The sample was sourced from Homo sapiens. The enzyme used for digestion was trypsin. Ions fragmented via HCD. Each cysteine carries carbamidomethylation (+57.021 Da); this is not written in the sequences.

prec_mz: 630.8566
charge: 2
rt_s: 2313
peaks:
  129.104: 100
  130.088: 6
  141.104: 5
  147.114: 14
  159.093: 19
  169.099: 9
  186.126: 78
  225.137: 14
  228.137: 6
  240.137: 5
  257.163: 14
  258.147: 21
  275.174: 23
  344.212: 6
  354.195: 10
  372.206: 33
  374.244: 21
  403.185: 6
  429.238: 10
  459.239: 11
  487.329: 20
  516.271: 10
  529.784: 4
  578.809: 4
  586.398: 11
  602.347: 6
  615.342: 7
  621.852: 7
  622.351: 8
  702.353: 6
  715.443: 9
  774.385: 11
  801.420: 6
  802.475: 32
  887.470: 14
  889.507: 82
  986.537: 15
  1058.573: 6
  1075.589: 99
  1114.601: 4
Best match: GKWSSEVLVQK
Probability: 99%
Not ruled out: none in contention
Mods: none; Formula: C57H93N15O17; Bonds covered: 10 of 10; From protein: PDCD10 and GCKIII kinases-associated protein 1 (PGCKA1, Q8IY42); Observed mass: 1259.699 Da
Assignments:
147.114,y1
275.174,y2
374.244,y3
487.329,y4
586.398,y5
715.443,y6
802.475,y7
889.507,y8
1075.589,y9
602.347,y10(2+)
186.126,b2
372.206,b3
459.239,b4
774.385,b7
887.470,b8
986.537,b9
1114.601,b10
129.104,y1-H2O
130.088,y1-NH3
257.163,y2-H2O
258.147,y2-NH3
529.784,y9-NH3(2+)
169.099,b2-NH3
354.195,b3-H2O
344.212,a3
621.852,parent-H2O(2+)
228.137,int VQ
403.185,int SSEV
429.238,int SEVL
159.093,imm(W)
622.351,parent-H2O(2+) iso1